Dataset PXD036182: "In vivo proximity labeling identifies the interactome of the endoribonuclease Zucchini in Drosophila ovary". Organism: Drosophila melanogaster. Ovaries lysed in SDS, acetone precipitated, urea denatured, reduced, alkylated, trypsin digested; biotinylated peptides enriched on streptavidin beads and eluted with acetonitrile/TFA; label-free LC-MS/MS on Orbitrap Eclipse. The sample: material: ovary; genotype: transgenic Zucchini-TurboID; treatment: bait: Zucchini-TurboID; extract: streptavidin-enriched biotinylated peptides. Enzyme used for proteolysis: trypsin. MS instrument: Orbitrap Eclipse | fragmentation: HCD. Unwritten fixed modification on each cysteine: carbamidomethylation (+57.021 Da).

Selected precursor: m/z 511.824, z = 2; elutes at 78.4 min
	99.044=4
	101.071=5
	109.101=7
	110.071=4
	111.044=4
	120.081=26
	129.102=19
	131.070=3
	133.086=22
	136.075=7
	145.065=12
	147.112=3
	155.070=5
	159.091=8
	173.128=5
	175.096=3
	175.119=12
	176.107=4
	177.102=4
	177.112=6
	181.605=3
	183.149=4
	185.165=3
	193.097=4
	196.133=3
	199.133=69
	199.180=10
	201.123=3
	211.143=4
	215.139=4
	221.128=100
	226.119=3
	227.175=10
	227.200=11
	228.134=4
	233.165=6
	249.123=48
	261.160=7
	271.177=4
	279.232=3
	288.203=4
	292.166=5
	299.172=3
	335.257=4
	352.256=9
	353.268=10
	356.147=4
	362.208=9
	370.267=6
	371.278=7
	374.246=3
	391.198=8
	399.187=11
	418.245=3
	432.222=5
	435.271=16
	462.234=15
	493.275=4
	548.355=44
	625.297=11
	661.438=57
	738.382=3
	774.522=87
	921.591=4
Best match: TFLLLFIR
Match probability: 99%
Alternative assignments: none close
Bond coverage: 7 of 7 | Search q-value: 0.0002 | Neutral mass: 1021.633 Da | Residues the ladder does not order: none
Annotation: 120.08 F immonium; 175.12 y1; 199.18 int(LL-28); 221.13 a2; 227.18 int(LL); 233.17 int(FL-28); 249.12 b2; 261.16 int(FL); 271.18 y2-17; 288.20 y2; 362.21 b3; 374.25 int(FLL); 418.25 y3-17; 435.27 y3; 548.36 y4; 661.44 y5; 774.52 y6; 921.59 y7